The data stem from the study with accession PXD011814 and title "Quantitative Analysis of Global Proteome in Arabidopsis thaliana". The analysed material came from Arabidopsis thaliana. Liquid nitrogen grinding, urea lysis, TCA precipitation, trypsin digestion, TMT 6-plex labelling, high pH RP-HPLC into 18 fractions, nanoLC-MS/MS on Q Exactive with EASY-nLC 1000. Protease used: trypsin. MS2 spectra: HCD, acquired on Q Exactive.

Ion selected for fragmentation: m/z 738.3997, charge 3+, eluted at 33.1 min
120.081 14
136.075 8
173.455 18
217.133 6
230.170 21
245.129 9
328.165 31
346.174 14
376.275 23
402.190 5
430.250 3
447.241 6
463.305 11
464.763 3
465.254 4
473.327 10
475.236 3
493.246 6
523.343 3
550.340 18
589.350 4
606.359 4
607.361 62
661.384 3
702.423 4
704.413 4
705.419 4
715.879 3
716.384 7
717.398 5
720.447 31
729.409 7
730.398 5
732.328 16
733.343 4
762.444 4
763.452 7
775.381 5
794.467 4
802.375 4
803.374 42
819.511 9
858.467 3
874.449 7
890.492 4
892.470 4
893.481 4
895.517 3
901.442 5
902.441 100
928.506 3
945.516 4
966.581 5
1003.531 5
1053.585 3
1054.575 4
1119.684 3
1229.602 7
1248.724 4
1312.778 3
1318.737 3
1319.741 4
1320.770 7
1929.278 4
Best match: [TMT6plex]-DSNGEAVPFTFVLGSSK[TMT6plex]
Chance of being right: 0.99
Calculated mass: 2212.1781 Da | Matched intensity: 66% | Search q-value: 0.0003 | Precursor neutral mass: 2212.177 Da | Stretches of unproven order: D1-A6, P8-T10
Labelled peaks: 120.081 (immonium F) | 217.133 (PF-CO internal) | 230.170 (intact tag) | 245.129 (PF internal) | 328.165 (PFT-H2O internal) | 346.174 (PFT internal) | 376.275 (y1+) | 463.305 (y2+) | 493.246 (PFTF internal) | 550.340 (y3+) | 589.350 (y4-H2O+) | 607.361 (y4+) | 720.447 (y5+) | 775.381 (a6+) | 803.374 (b6+) | 819.511 (y6+) | 874.449 (a7+) | 902.441 (b7+) | 966.581 (y7+) | 1229.602 (b10-H2O+)